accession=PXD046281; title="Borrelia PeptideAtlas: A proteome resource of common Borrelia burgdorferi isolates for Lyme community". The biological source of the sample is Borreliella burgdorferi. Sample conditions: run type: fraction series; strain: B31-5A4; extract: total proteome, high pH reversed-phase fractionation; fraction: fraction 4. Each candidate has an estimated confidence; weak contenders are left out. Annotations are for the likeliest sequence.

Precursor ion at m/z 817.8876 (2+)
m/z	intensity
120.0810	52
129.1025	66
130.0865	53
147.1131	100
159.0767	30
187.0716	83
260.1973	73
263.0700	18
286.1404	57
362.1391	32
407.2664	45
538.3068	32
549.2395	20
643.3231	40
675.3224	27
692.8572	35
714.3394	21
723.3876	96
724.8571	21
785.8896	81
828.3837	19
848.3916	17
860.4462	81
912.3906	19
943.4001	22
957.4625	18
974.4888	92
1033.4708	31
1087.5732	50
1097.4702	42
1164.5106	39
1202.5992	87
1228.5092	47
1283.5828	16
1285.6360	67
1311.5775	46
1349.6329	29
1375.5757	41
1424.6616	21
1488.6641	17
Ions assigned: imm. F = 120.0810; y1-H2O = 129.1025; y1-NH3 = 130.0865; y1 = 147.1131; a2 = 159.0767; b2 = 187.0716; y2 = 260.1973; int. M[Oxidation]D = 263.0700; b3 = 286.1404; int. VM[Oxidation]D = 362.1391; y3 = 407.2664; y4 = 538.3068; b10++ = 549.2395; y11-CH4SO++ = 643.3231; y11++ = 675.3224; y12-CH4SO++ = 692.8572; y6 = 723.3876; y12++ = 724.8571; p-CH4SO++ = 785.8896; b8-CH4SO = 848.3916; y7 = 860.4462; b8 = 912.3906; y8-NH3 = 957.4625; y8 = 974.4888; b10-CH4SO = 1033.4708; y9 = 1087.5732; b10 = 1097.4702; b11-CH4SO = 1164.5106; y10 = 1202.5992; b11 = 1228.5092; y11-CH4SO = 1285.6360; b12-CH4SO = 1311.5775; y11 = 1349.6329; b12 = 1375.5757; b13-CH4SO = 1424.6616; b13 = 1488.6641
Top candidate: GEVM[Oxidation]DLNHGQMFLK (prob. 99%)
Modified residues: oxidation on M4
Monoisotopic mass: 1633.7592 Da
Matched intensity: 96%
Cleavages seen: 11 of 13
Measured neutral mass: 1633.761 Da
Order not fixed by the main ion series: G1-E2, G9-Q10